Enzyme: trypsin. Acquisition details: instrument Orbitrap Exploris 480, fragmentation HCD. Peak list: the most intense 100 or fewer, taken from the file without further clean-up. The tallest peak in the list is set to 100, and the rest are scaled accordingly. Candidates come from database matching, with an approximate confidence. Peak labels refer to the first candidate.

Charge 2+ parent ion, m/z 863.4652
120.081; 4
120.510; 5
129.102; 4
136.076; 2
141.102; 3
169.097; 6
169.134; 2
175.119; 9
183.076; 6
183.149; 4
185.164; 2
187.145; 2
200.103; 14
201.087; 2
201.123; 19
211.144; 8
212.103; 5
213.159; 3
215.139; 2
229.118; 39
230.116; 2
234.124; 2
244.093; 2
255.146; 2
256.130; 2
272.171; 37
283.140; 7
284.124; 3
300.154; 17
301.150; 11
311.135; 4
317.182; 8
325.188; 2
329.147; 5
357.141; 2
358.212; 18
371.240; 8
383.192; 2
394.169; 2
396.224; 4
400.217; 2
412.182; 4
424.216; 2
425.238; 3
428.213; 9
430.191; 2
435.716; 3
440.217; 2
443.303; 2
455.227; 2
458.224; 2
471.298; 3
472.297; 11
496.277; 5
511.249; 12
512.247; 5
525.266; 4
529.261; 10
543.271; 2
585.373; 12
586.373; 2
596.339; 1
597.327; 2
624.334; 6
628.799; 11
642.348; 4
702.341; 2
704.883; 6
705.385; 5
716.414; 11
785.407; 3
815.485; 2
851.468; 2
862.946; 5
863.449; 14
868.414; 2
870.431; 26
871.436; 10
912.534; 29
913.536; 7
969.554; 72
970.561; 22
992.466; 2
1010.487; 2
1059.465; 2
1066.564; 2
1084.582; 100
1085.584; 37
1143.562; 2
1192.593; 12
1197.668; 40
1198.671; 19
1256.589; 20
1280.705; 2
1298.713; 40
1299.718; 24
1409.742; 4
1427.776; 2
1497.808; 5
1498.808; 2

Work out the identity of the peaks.
mz,ion
175.119,y1
183.076,internal-EA-18
187.145,internal-TI-28
200.103,internal-AQ
201.087,internal-EA
201.123,a2
215.139,internal-TI
229.118,b2
255.146,y2-17
272.171,y2
283.140,internal-AQT-18
300.154,b3
301.150,internal-AQT
311.135,internal-EAQ-18
329.147,internal-EAQ
371.240,y3
383.192,internal-IDGP
400.217,a4
428.213,b4
430.191,internal-EAQT
458.224,internal-QTID
511.249,b5-18
529.261,b5
585.373,y5
586.373,y5+i
624.334,b6-18
642.348,b6
704.883,y13-18^2
705.385,y13-18^2+i
716.414,y6
815.485,y7
912.534,y8
913.536,y8+i
969.554,y9
970.561,y9+i
1066.564,y10-18
1084.582,y10
1085.584,y10+i
1197.668,y11
1198.671,y11+i
1280.705,y12-18
1298.713,y12
1299.718,y12+i
1409.742,y13-17
1497.808,y14
1498.808,y14+i

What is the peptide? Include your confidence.
VEAQTIDGPVMLTVPR
Match confidence: 0.99
Competing matches: -

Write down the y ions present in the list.
y1, y2, y3, y5, y6, y7, y8, y9, y10, y11, y12 and y14.

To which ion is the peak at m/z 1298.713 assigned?
The peak at m/z 1298.713 belongs to y12, i.e. the last 12 residues (TIDGPVMLTVPR), charge 1+.